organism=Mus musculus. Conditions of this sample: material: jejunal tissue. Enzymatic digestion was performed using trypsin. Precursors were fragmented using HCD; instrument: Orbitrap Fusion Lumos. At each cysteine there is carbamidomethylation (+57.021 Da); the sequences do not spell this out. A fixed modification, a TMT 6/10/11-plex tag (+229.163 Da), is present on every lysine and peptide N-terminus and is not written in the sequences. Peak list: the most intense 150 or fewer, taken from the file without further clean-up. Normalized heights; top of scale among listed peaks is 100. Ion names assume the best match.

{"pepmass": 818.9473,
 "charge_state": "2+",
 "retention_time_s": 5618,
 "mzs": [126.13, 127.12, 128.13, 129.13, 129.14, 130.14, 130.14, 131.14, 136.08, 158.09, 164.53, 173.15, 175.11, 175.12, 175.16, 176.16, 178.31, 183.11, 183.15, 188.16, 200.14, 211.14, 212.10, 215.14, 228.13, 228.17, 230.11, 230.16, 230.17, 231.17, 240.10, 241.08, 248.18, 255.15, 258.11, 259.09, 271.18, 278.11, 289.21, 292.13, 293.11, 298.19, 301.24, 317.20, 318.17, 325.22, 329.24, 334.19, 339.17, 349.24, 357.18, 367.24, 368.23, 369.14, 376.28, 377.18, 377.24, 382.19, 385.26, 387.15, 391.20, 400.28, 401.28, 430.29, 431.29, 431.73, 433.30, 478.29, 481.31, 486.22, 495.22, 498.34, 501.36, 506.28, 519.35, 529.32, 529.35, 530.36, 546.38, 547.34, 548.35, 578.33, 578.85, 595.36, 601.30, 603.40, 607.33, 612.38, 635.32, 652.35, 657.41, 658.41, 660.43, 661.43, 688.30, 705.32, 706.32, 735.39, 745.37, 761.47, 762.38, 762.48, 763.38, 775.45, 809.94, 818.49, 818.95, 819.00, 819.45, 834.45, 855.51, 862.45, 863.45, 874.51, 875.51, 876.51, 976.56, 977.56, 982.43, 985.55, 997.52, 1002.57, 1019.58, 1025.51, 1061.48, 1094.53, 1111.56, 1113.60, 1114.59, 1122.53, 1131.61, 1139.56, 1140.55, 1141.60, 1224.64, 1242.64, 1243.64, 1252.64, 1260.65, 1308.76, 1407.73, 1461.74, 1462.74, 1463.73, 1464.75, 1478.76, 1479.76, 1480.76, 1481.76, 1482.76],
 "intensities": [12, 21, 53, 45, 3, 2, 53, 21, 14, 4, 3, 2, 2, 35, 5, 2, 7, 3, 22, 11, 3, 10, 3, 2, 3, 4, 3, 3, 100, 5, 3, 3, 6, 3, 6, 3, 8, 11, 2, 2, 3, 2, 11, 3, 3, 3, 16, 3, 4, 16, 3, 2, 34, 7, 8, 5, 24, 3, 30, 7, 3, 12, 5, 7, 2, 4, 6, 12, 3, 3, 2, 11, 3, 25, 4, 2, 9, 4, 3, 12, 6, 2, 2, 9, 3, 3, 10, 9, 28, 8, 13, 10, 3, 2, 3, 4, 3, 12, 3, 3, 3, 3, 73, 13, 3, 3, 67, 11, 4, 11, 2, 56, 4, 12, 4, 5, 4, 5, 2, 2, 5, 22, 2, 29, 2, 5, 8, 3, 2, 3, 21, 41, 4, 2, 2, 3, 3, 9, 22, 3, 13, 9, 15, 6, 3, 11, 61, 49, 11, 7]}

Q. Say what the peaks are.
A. 126.13 tag reporter, 127.12 tag reporter, 128.13 tag reporter, 129.13 tag reporter, 129.14 tag reporter, 130.14 tag reporter, 130.14 tag reporter, 131.14 tag reporter, 136.08 Imm-Y, 158.09 y1-NH3, 175.12 y1, 183.15 internal-IP-CO, 200.14 internal-QV-CO, 211.14 internal-IP, 228.13 internal-QV, 230.11 internal-EQ-CO, 230.17 cleaved tag, 231.17 cleaved tag iso1, 240.10 internal-EQ-H2O, 241.08 internal-EE-H2O, 258.11 internal-EQ, 259.09 internal-EE, 271.18 y2-NH3, 278.11 internal-YN, 339.17 internal-EQV-H2O, 349.24 a1, 357.18 internal-EQV, 367.24 y3-H2O, 368.23 y3-NH3, 369.14 internal-EEQ-H2O, 377.18 internal-VYN, 377.24 b1, 385.26 y3, 387.15 internal-EEQ, 391.20 internal-QVY, 478.29 a2, 481.31 y4-NH3, 486.22 internal-EEQV, 498.34 y4, 506.28 b2, 595.36 y5-NH3, 607.33 a3, 612.38 y5, 635.32 b3, 735.39 a4, 745.37 b4-H2O, 763.38 b4, 775.45 y6, 809.94 precursor-H2O++, 818.95 precursor++, 819.45 precursor++ iso1, 834.45 a5, 862.45 b5, 863.45 b5 iso1, 874.51 y7, 985.55 y8-NH3, 997.52 a6, 1002.57 y8, 1025.51 b6, 1111.56 a7, 1113.60 y9-H2O, 1122.53 b7-NH3, 1131.61 y9, 1139.56 b7, 1140.55 b7 iso1, 1242.64 y10-H2O, 1243.64 y10-H2O iso1, 1252.64 b8, 1260.65 y10

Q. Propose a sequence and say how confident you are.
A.
* FEEQVYNIPIR [almost certain, 99%]
Likely also present: VAFITGGGTGLGK, 2+, precursor 818.49. Ions: 376.28 y1, 400.28 b2, 433.30 y2, 546.38 y3, 547.34 b3, 603.40 y4, 660.43 b4, 761.47 b5, 818.49 b6, 875.51 b7, 976.56 y9